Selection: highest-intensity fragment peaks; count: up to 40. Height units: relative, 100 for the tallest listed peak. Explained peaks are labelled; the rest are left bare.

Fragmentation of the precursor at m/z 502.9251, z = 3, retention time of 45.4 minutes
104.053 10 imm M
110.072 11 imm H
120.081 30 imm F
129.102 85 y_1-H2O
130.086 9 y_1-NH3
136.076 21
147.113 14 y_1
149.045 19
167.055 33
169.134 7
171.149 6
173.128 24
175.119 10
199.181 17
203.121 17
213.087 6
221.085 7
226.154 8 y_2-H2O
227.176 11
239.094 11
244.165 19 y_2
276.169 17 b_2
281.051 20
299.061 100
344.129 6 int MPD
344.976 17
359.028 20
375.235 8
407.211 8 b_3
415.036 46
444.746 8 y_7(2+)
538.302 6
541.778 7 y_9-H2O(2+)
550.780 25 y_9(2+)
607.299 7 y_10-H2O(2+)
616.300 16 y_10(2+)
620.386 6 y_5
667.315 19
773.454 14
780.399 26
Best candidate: FKMPDMHFKTPK (confident, 99%)
Mods: none
Chemical formula: C70H107N17O16S2
Monoisotopic mass: 1505.7523 Da
Mass error: +0.8 ppm
Bonds covered: 6 of 11
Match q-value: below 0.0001
Protein match: AHNAK nucleoprotein (Ahnak, E9Q616)
Order not shown by the fragments: F1-K2, P4-D5, M6-H7, F8-T10

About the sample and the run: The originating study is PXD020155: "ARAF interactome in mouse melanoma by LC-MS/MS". Organism(s): Mus musculus. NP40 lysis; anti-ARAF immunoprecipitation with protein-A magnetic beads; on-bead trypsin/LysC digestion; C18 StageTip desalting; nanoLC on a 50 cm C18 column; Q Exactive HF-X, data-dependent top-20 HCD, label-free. The sample: strain: NRAS-mutated mouse melanoma cells; material: cultured melanoma cells; medium: HAM F-12 with 10% fetal bovine serum; extract: anti-ARAF immunoprecipitation, on-bead tryptic digest. Digest: trypsin. The mass spectrometer used was Q Exactive HF-X, with HCD as the fragmentation method.